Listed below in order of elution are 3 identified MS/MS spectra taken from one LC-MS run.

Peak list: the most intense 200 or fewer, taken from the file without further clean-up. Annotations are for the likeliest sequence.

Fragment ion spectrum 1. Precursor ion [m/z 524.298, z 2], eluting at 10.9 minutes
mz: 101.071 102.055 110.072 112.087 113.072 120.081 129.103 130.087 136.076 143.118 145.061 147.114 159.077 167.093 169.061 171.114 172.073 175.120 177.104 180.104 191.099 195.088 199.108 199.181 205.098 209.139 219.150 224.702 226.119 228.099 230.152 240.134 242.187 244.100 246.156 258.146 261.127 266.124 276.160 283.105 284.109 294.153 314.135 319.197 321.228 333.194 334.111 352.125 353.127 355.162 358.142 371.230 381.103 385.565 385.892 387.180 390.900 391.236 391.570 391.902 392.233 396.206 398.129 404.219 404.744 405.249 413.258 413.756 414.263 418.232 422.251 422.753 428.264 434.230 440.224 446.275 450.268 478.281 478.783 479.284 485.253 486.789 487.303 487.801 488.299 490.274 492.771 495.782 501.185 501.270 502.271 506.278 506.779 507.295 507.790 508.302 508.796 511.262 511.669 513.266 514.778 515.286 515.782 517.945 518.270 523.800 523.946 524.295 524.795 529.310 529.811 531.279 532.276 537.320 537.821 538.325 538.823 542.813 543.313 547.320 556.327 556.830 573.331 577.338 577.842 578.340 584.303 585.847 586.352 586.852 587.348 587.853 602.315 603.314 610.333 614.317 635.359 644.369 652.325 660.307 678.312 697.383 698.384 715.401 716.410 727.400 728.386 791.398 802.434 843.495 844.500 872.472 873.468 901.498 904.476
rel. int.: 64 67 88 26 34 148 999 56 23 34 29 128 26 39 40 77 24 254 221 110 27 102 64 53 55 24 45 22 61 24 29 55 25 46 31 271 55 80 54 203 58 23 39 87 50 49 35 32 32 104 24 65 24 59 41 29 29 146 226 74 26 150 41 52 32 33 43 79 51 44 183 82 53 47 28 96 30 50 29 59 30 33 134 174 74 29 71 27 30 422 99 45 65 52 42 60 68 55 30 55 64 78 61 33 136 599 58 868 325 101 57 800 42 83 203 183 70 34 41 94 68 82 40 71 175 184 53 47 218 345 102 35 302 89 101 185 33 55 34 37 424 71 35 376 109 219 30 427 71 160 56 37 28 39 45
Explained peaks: immonium Q 101.07, immonium E 102.06, immonium F 120.08, y1-H2O 129.10, y1-NH3 130.09, y1 147.11, a2 177.10, b2 205.10, y2-H2O 258.15, y2 276.16, b3 333.19, internal PQE 355.16, y3 404.22, y7^2 422.25, y7^2 iso1 422.75, b4-H2O 428.26, b4 446.28, y8-H2O^2 486.79, y8^2 495.78, y4 501.27, y4 iso1 502.27, precursor-H2O^2 515.29, precursor^2 524.30, precursor^2 iso1 524.80, b5-H2O 529.31, b5 547.32, y5-H2O 584.30, y5 602.32, y5 iso1 603.31, b6 644.37, y6-H2O 697.38, y6-H2O iso1 698.38, y6 715.40, y6 iso1 716.41, y7 843.50, y7 iso1 844.50, b8 901.50
Proposed peptide: GFKLTPQEK, probability 0.99
Formula: C48H78N12O14
Probably co-isolated: SGIIM[Oxidation]PDTAK (2+), giving b2 145.06, y3 319.20, b4 371.23, y5 531.28, y6 678.31, y7 791.40

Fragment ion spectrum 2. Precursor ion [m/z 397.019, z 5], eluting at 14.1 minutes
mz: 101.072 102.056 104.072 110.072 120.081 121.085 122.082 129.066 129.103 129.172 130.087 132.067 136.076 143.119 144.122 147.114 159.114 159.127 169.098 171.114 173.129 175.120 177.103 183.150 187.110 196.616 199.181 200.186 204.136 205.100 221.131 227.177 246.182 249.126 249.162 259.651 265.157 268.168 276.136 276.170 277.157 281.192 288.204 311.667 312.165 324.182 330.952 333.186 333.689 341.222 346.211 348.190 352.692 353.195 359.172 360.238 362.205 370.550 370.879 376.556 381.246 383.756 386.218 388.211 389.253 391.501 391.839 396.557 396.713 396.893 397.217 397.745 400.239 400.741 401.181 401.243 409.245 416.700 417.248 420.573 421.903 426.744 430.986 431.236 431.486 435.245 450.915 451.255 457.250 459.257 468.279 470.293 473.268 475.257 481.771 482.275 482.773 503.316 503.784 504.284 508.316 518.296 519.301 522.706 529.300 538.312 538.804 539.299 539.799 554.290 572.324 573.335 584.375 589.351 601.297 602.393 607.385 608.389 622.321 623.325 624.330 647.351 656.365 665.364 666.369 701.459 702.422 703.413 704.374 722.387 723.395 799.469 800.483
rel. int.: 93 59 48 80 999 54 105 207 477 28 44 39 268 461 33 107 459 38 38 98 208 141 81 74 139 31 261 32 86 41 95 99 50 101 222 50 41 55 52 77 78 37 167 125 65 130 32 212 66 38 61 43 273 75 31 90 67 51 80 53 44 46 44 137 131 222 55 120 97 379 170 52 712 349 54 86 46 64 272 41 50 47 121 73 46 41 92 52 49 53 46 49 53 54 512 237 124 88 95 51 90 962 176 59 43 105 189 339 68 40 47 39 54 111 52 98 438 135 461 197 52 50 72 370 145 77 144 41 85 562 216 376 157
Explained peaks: immonium E 102.06, immonium F 120.08, immonium F iso1 121.09, y1-H2O 129.10, y1-NH3 130.09, immonium Y 136.08, y1 147.11, a2 173.13, internal LPG 268.17, y6^2 324.18, y7^2 352.69, y7^2 iso1 353.20, y4 362.21, y13^3 473.27, y10^2 539.30, y10^2 iso1 539.80, y6 647.35, y7 704.37
Proposed peptide: SLTDFLARYLPGERGASK, probability 0.90
Formula: C88H141N25O27

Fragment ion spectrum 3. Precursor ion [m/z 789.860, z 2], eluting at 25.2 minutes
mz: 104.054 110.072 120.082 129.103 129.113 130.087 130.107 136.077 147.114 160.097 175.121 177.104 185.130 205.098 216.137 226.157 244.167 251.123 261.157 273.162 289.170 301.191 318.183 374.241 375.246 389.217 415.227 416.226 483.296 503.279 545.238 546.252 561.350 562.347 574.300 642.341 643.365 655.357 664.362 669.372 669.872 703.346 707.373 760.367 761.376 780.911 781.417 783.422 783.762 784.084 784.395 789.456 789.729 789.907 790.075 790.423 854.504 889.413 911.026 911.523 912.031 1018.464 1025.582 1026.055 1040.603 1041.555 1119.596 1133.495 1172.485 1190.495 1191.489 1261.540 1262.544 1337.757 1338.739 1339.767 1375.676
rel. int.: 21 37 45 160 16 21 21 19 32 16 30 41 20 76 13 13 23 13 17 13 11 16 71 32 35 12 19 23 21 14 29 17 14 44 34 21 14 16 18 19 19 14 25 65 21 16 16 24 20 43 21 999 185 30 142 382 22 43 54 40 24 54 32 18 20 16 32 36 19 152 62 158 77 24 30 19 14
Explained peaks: immonium F 120.08, y1-H2O 129.10, y1-NH3 130.09, y1-H2O iso1 130.11, y1 147.11, a2 177.10, internal IA 185.13, b2 205.10, y2-H2O 226.16, y2 244.17, y3 301.19, b3 318.18, b4 389.22, y5 574.30, y6 703.35, y7 760.37, y7 iso1 761.38, y8 889.41, y9 1018.46, y10 1133.50, y11-H2O 1172.49, y11 1190.50, y11 iso1 1191.49, y12 1261.54, y12 iso1 1262.54
Proposed peptide: GFIAGDEEGESWGPK, probability 0.99
Formula: C70H99N17O25

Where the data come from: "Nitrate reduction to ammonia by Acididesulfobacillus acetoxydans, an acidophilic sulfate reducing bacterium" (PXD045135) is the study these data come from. The material is from Acididesulfobacillus acetoxydans. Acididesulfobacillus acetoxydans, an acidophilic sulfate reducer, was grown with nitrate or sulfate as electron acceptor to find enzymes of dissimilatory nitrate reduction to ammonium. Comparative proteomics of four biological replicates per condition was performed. Sample conditions: strain: DSM 29876; material: cells; medium: anoxic basal medium with glycerol and yeast extract; time: mid-exponential phase; treatment: nitrate as electron acceptor (20 mM nitrate). Digestion of the proteins employed trypsin. Instrument used: Orbitrap Exploris 480. Fragmentation used: HCD.